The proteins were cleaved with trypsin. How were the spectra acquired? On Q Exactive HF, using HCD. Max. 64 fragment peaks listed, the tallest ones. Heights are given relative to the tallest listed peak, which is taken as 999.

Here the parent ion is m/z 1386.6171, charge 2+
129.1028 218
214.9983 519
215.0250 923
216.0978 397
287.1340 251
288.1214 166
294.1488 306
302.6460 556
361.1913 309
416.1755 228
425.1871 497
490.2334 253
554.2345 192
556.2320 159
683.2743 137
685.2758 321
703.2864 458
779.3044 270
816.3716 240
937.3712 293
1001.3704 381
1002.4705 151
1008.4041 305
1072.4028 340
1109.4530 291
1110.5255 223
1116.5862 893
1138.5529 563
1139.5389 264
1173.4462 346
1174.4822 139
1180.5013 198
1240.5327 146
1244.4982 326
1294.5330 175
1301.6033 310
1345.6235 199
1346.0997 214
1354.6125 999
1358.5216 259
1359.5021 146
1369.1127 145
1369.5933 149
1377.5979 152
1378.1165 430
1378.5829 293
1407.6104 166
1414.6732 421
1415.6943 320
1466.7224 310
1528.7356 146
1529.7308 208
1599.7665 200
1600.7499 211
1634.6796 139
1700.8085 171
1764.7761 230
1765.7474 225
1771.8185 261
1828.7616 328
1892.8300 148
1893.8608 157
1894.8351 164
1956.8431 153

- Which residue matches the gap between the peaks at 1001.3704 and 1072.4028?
  Delta = 71.0324; match: alanine (A) (residue mass 71.0371).

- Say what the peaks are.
  y2 +M[Oxidation]K 294.15; y3 +M 425.19; y4 +E 554.23; y5 +E 683.27; y8 +GTC[Carbamidomethyl] 1001.37; y9 +A 1072.40; y10 +T 1173.45; y11 +A 1244.50; y12 +N 1358.52; y14 +YL 1634.68; y16 +GH 1828.76; y17 +K 1956.84; b2 +SQ 216.10; b3 +A 287.13; b4 +E 416.18; b7 +TGE 703.29; b8 +I 816.37; b11 +KGH 1138.55; b12 +Y 1301.60; b13 +L 1414.67; b14 +N 1528.74; b15 +A 1599.77; b16 +T 1700.81; y1-H2O 129.10; y3-CH4SO 361.19; y4-CH4SO 490.23; y6-CH4SO 779.30; y8-CH4SO 937.37; y9-CH4SO 1008.40; y10-CH4SO 1109.45; y12-CH4SO 1294.53; y13-CH4SO 1407.61; b6-H2O 556.23; b7-H2O 685.28; precursor-CH4SO(2+) 1354.61; precursor-H2O(2+) 1377.60; precursor-NH3(2+) 1378.12; b14 isotope 1529.73

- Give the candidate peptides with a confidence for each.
  SQAETGEIKGHYLNATAGTC[Carbamidomethyl]EEMM[Oxidation]K
Estimated confidence: highly likely, 90%
Other candidates: SQAETGEIKGHYLNATAGTC[Carbamidomethyl]EEM[Oxidation]MK (less likely, 5%)
The doubt is over which residue is modified.

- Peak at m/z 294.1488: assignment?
  Assignment for m/z 294.1488: y2, i.e. the last 2 residues (MK), charge 1+.

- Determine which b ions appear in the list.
  b2, b3, b4, b7, b8, b11, b12, b13, b14, b15 and b16.